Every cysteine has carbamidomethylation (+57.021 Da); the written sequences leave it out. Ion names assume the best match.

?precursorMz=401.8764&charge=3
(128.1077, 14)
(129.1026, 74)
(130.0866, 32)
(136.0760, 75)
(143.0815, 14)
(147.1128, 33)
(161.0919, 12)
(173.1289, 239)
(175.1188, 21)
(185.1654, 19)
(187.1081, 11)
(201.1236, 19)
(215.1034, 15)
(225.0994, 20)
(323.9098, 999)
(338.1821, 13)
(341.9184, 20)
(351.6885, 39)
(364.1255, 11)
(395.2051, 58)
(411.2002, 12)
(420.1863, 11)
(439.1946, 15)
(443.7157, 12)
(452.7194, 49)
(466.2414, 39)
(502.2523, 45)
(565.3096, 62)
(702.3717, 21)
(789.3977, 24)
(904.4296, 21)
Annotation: 175.1188 [y1], 338.1821 [y2], 466.2414 [y3], 565.3096 [y4], 702.3717 [y5], 351.6885 [y5^2], 789.3977 [y6], 395.2051 [y6^2], 904.4296 [y7], 452.7194 [y7^2], 201.1236 [b2], 502.2523 [b5], 443.7157 [y7-18^2], 173.1289 [a2], 439.1946 [internal VDSH], 136.0760 [Y immonium]
Assignment: SIVDSHVQYR
Confidence in the match: firm
Mods: none
Elemental formula: C52H82N16O17
Monoisotopic mass: 1202.6044 Da
Precursor mass error: +2.5 ppm
Cleavages seen: 8 of 9
Precursor neutral mass: 1202.607 Da

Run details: Conditions of this sample: organism: Plasmodium falciparum; strain: NF54; extract: streptavidin pull-down of biotinylated proteins; method: nanoLC-MS/MS Orbitrap Exploris 480 DDA positive mode. Protease used: trypsin. The fragmentation method was HCD.